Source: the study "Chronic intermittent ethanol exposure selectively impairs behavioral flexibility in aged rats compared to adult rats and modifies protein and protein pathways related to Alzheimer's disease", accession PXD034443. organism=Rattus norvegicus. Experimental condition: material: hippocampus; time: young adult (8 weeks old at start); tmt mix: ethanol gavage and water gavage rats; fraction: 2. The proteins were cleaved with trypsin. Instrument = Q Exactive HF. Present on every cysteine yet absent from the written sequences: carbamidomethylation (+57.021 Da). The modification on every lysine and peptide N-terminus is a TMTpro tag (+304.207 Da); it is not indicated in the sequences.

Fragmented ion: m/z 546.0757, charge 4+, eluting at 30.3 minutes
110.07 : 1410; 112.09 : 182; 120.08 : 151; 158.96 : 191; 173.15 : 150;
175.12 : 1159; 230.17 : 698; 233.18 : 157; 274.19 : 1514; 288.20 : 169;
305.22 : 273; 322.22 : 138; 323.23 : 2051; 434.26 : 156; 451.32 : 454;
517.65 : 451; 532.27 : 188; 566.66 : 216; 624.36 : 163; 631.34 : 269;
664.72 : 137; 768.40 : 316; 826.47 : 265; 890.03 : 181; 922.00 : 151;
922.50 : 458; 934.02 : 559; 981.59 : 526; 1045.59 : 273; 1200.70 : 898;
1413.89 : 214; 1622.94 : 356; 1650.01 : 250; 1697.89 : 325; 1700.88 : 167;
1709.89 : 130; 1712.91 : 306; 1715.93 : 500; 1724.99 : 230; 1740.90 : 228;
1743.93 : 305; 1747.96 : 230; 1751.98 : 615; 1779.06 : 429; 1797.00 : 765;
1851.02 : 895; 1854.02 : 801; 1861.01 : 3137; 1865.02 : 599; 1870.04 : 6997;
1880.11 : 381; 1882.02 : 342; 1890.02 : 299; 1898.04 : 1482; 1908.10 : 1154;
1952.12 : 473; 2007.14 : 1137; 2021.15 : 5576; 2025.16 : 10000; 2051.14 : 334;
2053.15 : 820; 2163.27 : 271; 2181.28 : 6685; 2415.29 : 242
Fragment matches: 110.07: imm(H); 112.09: imm(R-NH3); 175.12: y1; 274.19: y2; 305.22: whole tag; 434.26: b1; 517.65: b5+++; 532.27: y4; 631.34: y5; 768.40: y6; 890.03: b7++; 981.59: b3; 1200.70: y7; 1413.89: b4; 1650.01: b6; 1779.06: b7; 1880.11: a8; 1908.10: b8; 2181.28: prec
Hits: {"EKDKHVEEVR": "almost certain, 99%"}
Chemical formula: C77[13C]21H164N20[15N]6O28
Calculated mass: 2180.2735 Da
Share of listed intensity explained: 27%
Bonds covered: 8 of 9
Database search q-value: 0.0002
Neutral mass: 2180.274 Da
Order not fixed by the main ion series: K2-D3